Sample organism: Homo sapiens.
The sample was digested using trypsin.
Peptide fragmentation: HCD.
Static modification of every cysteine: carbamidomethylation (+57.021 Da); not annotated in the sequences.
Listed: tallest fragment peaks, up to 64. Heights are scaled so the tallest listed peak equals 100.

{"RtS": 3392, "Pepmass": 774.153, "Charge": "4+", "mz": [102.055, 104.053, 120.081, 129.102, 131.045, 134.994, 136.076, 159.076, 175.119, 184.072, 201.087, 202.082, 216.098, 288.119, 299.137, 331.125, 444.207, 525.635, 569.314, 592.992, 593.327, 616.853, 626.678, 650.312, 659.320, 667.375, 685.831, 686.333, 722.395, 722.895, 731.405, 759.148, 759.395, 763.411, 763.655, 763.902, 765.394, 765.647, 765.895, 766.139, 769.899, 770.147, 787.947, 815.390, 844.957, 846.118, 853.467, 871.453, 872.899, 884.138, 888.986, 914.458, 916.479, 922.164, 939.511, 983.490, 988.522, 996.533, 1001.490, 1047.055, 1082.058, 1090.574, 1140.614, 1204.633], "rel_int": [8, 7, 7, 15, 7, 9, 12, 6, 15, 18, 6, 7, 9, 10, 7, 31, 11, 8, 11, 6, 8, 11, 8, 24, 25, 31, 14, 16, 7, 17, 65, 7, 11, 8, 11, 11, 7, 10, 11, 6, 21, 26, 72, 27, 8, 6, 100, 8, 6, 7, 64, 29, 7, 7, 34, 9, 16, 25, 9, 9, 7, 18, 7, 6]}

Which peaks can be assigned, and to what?
175.119 = y1, 616.853 = y10++, 667.375 = y11++, 731.405 = y12++, 787.947 = y13++, 525.635 = y13+++, 853.467 = y14++, 569.314 = y14+++, 888.986 = y15++, 592.992 = y15+++, 939.511 = y16++, 626.678 = y16+++, 996.533 = y17++, 1047.055 = y18++, 1090.574 = y19++, 1204.633 = y21++, 846.118 = y22+++, 884.138 = y23+++, 988.522 = y26+++, 131.045 = b1, 202.082 = b2, 331.125 = b3, 444.207 = b4, 815.390 = b7, 914.458 = b8, 1001.490 = b9, 659.320 = b12++, 722.395 = y12-H2O++, 722.895 = y12-NH3++, 844.957 = y14-NH3++, 1082.058 = y19-NH3++, 184.072 = b2-H2O, 650.312 = b12-H2O++, 685.831 = b13-H2O++, 769.899 = p-NH3++++, 201.087 = int(AE), 216.098 = int(TN), 102.055 = imm E, 104.053 = imm M, 593.327 = y15+++ 13C, 686.333 = b13-H2O++ 13C, 770.147 = p-NH3++++ 13C

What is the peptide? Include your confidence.
1. [+43.0058]-SAELNKEVSTNTAMIQTSKTEITELRR - 0.99

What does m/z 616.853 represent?
The peak at m/z 616.853 comes from y10++, that is, the last 10 residues (SKTEITELRR), charge 2+.

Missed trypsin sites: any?
Missed cleavages: 3; C-terminal to K6, K19 and R26.

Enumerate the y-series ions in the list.
y1, y10, y11, y12, y13, y14, y15, y16, y17, y18, y19, y21, y22, y23 and y26.